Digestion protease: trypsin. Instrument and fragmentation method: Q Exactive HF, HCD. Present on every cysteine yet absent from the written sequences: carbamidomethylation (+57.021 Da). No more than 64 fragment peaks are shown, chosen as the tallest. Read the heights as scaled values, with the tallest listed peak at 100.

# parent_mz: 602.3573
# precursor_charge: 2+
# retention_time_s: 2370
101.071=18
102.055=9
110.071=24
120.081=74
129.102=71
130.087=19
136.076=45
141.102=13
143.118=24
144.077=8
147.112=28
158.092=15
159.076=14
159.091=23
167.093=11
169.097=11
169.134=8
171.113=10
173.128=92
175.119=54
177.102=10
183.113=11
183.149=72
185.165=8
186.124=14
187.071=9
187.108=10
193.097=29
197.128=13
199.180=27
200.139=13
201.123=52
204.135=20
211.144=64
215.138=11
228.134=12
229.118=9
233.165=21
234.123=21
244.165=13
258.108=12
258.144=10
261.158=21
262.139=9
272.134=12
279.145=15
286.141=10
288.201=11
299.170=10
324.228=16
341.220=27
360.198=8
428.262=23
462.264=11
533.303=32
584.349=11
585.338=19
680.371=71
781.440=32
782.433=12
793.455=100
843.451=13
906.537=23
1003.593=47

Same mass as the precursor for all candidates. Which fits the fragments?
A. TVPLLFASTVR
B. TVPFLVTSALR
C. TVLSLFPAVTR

Select A (TVPLLFASTVR). Looking at matched b and y ions, we get 8 for A, 5 for B and 3 for C.

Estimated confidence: confident
Assignments: 120.081 [F immonium]; 158.092 [y1-NH3]; 173.128 [a2]; 175.119 [y1]; 183.113 [b2-H2O]; 201.123 [b2]; 324.228 [PLL internal]; 462.264 [y4]; 533.303 [y5]; 680.371 [y6]; 793.455 [y7]; 906.537 [y8]; 1003.593 [y9]